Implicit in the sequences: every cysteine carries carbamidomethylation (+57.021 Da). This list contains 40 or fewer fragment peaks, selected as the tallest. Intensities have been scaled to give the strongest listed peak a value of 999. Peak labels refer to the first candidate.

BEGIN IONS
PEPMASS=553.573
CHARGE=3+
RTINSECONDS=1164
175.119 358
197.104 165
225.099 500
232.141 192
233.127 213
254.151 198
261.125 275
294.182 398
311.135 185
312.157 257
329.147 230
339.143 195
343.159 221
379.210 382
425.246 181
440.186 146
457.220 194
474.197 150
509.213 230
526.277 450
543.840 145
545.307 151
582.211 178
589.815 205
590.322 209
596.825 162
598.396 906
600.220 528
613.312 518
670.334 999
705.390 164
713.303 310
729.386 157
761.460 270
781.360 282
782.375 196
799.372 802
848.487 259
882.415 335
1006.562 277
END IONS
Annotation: 175.12 = y1, 232.14 = y2, 379.21 = y3, 526.28 = y4, 613.31 = y5, 670.33 = y6, 799.37 = y7, 225.10 = b2, 339.14 = b3, 440.19 = b4, 600.22 = b5, 713.30 = b6, 781.36 = y7-H2O, 882.42 = y8-CH4SO, 582.21 = b5-H2O, 197.10 = a2
Ranked matches:
1. SHNTCIM[+15.9949]EGSFFGR (prob. 0.99)
Modifications: oxidation on M7
Formula: C69H103N21O23S2
Theoretical neutral mass: 1657.6977 Da
Bond coverage: 12 of 13
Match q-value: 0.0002
Residues the ladder does not order: S1-H2

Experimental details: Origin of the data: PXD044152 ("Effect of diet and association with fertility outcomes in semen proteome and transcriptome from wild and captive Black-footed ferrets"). Organism: Mustela nigripes. Sample details: material: semen (pooled by diet group); method: C18 nanoLC 60 min, Orbitrap Exploris 480, data-dependent acquisition. The protease used was trypsin.